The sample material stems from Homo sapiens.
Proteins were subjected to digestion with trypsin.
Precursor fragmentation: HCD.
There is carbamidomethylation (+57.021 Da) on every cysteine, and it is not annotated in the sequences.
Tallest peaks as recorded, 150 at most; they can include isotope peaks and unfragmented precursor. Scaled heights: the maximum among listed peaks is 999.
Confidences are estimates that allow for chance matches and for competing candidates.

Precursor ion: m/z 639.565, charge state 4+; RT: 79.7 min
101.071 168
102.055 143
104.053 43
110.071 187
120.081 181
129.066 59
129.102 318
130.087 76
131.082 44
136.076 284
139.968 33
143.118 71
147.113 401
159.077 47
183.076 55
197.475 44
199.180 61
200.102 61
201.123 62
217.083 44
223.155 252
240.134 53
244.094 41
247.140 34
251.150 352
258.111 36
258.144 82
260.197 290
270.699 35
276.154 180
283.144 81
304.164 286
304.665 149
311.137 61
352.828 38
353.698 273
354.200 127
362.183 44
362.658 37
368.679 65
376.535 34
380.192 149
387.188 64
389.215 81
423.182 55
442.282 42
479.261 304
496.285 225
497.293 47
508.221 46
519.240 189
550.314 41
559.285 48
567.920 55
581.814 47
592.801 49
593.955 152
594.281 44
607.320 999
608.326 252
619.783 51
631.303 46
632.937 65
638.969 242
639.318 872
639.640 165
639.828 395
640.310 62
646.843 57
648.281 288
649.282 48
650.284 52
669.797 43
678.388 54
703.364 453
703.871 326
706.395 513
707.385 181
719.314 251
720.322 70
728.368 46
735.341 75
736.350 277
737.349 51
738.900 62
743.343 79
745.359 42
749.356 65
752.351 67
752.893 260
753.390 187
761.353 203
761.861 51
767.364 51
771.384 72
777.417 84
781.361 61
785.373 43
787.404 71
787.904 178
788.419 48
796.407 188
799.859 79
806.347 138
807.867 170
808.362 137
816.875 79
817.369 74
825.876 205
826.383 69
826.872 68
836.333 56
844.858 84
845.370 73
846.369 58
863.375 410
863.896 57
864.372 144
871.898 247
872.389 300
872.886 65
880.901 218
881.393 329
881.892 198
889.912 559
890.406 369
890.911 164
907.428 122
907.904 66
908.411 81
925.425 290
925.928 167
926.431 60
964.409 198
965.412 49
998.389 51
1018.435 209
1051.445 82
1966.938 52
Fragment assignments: y1 +K 147.11, y2 +E 276.15, y4 +NE 519.24, y5 +E 648.28, y6 +A 719.31, y7 +S 806.35, y8 +G 863.38, y9 +T 964.41, y10 +S 1051.45, y14++ 761.35, y15++ +E 825.88, y16++ +Q 889.91, y17++ +A 925.43, b2 +HI 251.15, b3 +E 380.19, b4 +V 479.26, b4++ 240.13, b5 +Q 607.32, b5++ 304.16, b6 +V 706.40, b6++ 353.70, b7 +A 777.42, b7++ 389.22, b12++ 703.36, b13++ +V 752.89, b14++ +S 796.41, y1-H2O 129.10, y1-NH3 130.09, y2-H2O 258.14, y3-H2O 387.19, y8-H2O 845.37, y8-H2O++ 423.18, y14-H2O++ 752.35, y15-H2O++ 816.88, y16-H2O++ 880.90, y16-NH3++ 881.39, b3-H2O 362.18, b10-H2O++ 559.29, b14-H2O++ 787.40, b14-NH3++ 787.90, a2 223.16, a6 678.39, int(TG-CO) 131.08, int(TG) 159.08, int(AQ) 200.10, int(EN) 244.09, immonium Q 101.07, immonium E 102.06, immonium H 110.07, b5++ M+1 304.67, b6++ M+1 354.20, b5 M+1 608.33, y5 M+1 649.28, b12++ M+1 703.87, y6 M+1 720.32, b13++ M+1 753.39, y14++ M+1 761.86, y15++ M+1 826.38, y8-H2O M+1 846.37, y8 M+1 864.37, y16-NH3++ M+1 881.89, y16++ M+1 890.41, y16++ M+2 890.91, y17++ M+1 925.93, y17++ M+2 926.43, y9 M+1 965.41
Peptide matches:
1) HIEVQVAQETRNVSTGSAENEEK: firm
Modified residues: none
Formula: C104H171N33O42
Theoretical neutral mass: 2554.2259 Da
Bond coverage: 18 of 22
Protein's organism: Homo sapiens
Residues the ladder does not order: H1-I2, T10-N12, N20-E21